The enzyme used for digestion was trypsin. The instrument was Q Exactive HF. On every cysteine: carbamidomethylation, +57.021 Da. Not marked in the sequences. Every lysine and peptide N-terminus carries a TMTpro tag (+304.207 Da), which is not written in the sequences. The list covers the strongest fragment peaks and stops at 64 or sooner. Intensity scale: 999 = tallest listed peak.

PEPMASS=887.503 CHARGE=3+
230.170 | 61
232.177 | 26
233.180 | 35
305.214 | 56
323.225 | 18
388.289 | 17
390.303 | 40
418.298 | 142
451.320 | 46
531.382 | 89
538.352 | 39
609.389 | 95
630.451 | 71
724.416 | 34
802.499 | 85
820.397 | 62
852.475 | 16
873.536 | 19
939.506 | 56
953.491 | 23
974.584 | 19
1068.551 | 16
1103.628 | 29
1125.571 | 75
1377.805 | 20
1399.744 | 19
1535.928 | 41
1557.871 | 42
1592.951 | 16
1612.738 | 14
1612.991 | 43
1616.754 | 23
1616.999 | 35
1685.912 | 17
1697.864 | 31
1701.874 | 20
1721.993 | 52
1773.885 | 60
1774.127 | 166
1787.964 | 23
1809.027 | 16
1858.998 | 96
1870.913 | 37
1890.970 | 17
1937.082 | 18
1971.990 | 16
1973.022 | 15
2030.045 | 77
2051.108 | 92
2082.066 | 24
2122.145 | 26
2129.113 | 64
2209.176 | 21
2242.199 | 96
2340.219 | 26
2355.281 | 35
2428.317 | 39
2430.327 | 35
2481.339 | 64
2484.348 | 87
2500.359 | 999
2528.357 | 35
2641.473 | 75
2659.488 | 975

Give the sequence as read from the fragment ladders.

The precursor m/z of 887.503 at charge 3+ translates to a neutral mass of 2659.487 Da.

y series, read from the C-terminus, starting from water plus a proton (19.018):
y1 451.320: +432.302 = K(+304.21)
y2 538.352: +87.032 = S
y3 609.389: +71.037 = A
y4 724.416: +115.027 = D
y5 852.475: +128.059 = Q
y6 939.506: +87.031 = S
y7 1068.551: +129.045 = E
y8 1125.571: +57.020 = G
y9 1557.871: +432.300 = K(+304.21)
y11 1787.964: +230.093 = possibly E + T, or M + V (order not shown)
y12 1858.998: +71.034 = A
Step from the last y ion to MH+: 801.50 = an unassigned stretch

Here is the b series, read from the N-terminus and starting from a proton (1.007):
b1 418.298: +417.291 = L/I with the terminal +304.21
b2 531.382: +113.084 = L/I
b3 630.451: +99.069 = V
b5 802.499: +172.048 = possibly D + G (order not shown)
b6 873.536: +71.037 = A
b7 974.584: +101.048 = T
b8 1103.628: +129.044 = E
b9 1535.928: +432.300 = K(+304.21)
b10 1592.951: +57.023 = G
b11 1721.993: +129.042 = E
b12 1809.027: +87.034 = S
b13 1937.082: +128.055 = Q

Combined: LLV[172.048]ATEKGESQDASK. These steps give only the mass of each gap. L is written for L/I.

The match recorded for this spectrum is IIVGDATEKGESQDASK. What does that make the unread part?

172.048 = GD (calculated 172.048)
Whole peptide: calculated 2659.485 Da, measured 2659.487.

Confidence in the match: 99%
Peaks accounted for:
305.214  whole tag
390.303  a1
418.298  b1
451.320  y1
531.382  b2
538.352  y2
609.389  y3
630.451  b3
724.416  y4
802.499  b5
852.475  y5
873.536  b6
939.506  y6
974.584  b7
1068.551  y7
1103.628  b8
1125.571  y8
1535.928  b9
1557.871  y9
1592.951  b10
1721.993  b11
1787.964  y11
1809.027  b12
1858.998  y12
1937.082  b13